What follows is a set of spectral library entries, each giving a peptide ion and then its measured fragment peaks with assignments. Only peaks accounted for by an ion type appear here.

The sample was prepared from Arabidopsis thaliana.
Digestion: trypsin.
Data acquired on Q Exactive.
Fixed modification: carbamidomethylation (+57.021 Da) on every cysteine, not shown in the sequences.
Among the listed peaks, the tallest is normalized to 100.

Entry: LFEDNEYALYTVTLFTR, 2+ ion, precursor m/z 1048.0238
<peaks>
* [175.119, 19] y1+
* [233.165, 41] a2+
* [244.092, 6] int NE
* [249.124, 2] int FT
* [261.160, 22] b2+
* [276.166, 8] y2+
* [277.119, 9] int FE
* [341.109, 10] int EDN-H2O
* [359.119, 23] int EDN
* [392.146, 5] int FED
* [407.158, 5] int NEY
* [423.234, 9] y3+
* [536.319, 9] y4+
* [602.251, 6] b5-NH3+
* [637.369, 31] y5+
* [736.438, 15] y6+
* [748.321, 5] b6+
* [837.486, 51] y7+
* [1000.549, 77] y8+
* [1113.627, 65] y9+
* [1184.672, 100] y10+
* [1347.735, 77] y11+
* [1476.778, 16] y12+
* [1590.819, 12] y13+
* [1705.857, 15] y14+
</peaks>
Posterior probability: 0.99

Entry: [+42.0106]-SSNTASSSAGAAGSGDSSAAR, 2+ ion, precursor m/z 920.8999
<peaks>
* [175.119, 32] y1+
* [202.082, 3] int SN
* [313.114, 10] b3-H2O+
* [331.125, 8] b3+
* [414.161, 80] b4-H2O+
* [432.173, 42] b4+
* [485.199, 67] b5-H2O+
* [491.256, 68] y5+
* [503.209, 24] b5+
* [572.233, 10] b6-H2O+
* [663.306, 19] y7+
* [750.334, 13] y8+
* [807.359, 81] y9+
* [878.393, 68] y10+
* [949.428, 19] y11+
* [1006.456, 100] y12+
* [1077.497, 34] y13+
* [1164.525, 46] y14+
* [1251.555, 35] y15+
* [1338.585, 56] y16+
* [1409.622, 8] y17+
* [1410.627, 8] y17+ M+1
</peaks>
Posterior probability: 0.99